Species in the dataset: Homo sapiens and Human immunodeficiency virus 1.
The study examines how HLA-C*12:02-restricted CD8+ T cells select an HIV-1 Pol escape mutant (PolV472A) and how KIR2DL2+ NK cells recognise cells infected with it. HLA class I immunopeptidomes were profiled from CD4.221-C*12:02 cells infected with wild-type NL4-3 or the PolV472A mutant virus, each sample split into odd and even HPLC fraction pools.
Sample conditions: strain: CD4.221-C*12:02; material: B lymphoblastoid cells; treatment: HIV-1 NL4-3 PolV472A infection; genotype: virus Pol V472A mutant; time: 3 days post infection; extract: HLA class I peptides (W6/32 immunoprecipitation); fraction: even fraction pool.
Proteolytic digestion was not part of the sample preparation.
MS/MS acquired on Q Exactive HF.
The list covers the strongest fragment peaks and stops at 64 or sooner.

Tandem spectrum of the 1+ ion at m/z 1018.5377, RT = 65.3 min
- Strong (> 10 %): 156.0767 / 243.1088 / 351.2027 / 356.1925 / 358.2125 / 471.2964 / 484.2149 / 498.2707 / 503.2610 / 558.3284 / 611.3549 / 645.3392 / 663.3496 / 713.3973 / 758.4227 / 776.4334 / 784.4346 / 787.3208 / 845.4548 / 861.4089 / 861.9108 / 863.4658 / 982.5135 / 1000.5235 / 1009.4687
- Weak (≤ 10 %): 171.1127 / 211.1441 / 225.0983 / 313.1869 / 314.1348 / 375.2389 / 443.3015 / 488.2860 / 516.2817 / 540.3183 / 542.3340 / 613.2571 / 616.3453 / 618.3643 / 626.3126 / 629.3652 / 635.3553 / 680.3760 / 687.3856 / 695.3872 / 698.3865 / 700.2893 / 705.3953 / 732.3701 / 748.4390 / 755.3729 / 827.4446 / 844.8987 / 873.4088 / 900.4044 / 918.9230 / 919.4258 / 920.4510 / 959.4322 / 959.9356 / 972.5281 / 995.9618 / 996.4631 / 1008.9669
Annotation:
m/z 156.0767: y(1)
m/z 211.1441: PL internal
m/z 225.0983: y(2)-H2O
m/z 243.1088: y(2)
m/z 356.1925: y(3)
m/z 358.2125: PLF internal
m/z 471.2964: PLFL internal
m/z 488.2860: a(5)
m/z 498.2707: b(5)-H2O
m/z 503.2610: y(4)
m/z 516.2817: b(5)
m/z 558.3284: PLFLS internal
m/z 616.3453: y(5)
m/z 635.3553: a(6)
m/z 645.3392: b(6)-H2O
m/z 663.3496: b(6)
m/z 695.3872: y(6)-H2O
m/z 713.3973: y(6)
m/z 748.4390: a(7)
m/z 758.4227: b(7)-H2O
m/z 776.4334: b(7)
m/z 784.4346: y(7)
m/z 845.4548: b(8)-H2O
m/z 863.4658: b(8)
m/z 1000.5235: precursor-H2O
Call: FSAPLFLSH
P(correct): 99%
Calculated monoisotopic mass: 1017.5284 Da | Precursor mass error: +2.0 ppm | Matched intensity: 61% | Neutral mass: 1017.530 Da | Residues the ladder does not order: F1-S2